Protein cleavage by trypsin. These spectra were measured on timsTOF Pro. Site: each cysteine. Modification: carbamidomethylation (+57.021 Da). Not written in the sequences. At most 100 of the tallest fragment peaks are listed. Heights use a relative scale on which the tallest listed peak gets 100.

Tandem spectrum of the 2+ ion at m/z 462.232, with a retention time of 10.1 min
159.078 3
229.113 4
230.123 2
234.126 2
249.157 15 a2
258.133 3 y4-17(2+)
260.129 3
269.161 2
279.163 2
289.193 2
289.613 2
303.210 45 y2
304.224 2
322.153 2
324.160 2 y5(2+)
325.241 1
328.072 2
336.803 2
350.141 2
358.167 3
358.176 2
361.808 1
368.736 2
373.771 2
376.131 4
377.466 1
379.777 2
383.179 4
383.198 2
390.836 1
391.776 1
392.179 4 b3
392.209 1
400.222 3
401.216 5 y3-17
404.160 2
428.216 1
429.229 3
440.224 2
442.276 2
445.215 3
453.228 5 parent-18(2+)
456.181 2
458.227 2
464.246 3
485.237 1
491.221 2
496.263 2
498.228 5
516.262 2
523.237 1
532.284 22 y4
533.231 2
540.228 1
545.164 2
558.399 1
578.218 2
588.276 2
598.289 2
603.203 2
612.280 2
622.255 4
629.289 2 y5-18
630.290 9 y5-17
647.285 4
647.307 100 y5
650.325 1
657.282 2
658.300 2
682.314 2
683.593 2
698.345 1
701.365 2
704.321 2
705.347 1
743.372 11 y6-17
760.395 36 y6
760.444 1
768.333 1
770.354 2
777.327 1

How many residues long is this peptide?
7 residues long.

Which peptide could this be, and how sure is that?
YIDNDKR
How sure: fairly high, 85%

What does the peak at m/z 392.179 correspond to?
The annotation at m/z 392.179 is b3, which stands for the first 3 residues (YID), charge 1+.

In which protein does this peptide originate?
Uncharacterized protein (CCNA_01929, A0A0H3C938), residues 98 to 104.